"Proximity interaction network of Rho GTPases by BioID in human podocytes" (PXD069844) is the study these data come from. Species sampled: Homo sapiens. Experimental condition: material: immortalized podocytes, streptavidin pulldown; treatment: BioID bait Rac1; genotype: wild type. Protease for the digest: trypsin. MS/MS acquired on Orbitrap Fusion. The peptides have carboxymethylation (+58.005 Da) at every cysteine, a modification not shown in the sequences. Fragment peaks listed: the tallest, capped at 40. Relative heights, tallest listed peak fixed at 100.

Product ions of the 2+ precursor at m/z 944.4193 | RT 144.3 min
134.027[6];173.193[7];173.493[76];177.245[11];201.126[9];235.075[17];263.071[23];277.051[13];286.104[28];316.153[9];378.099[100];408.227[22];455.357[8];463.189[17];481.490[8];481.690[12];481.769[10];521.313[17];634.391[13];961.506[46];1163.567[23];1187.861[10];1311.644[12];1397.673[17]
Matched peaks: y3 at 408.227; y4 at 521.313; y5 at 634.391; y8 at 961.506; y10 at 1163.567; y12 at 1397.673; b2 at 263.071; b3 at 378.099; a2 at 235.075; IS internal at 201.126; CD internal at 277.051; DIS internal at 316.153
Putative IDs:
1) TCDISFSDPDDLLNFK (confident, 99%)
Formula: C82H122N18O31S | Monoisotopic mass: 1886.8244 Da | Cleavages seen: 8 of 15 | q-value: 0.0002 | Source protein: NEDD8-conjugating enzyme Ubc12 (UBE2M, P61081) | Residues: 46-61 | Residues the ladder does not order: T1-C2, S5-F6, S7-D8, P9-D11, N14-K16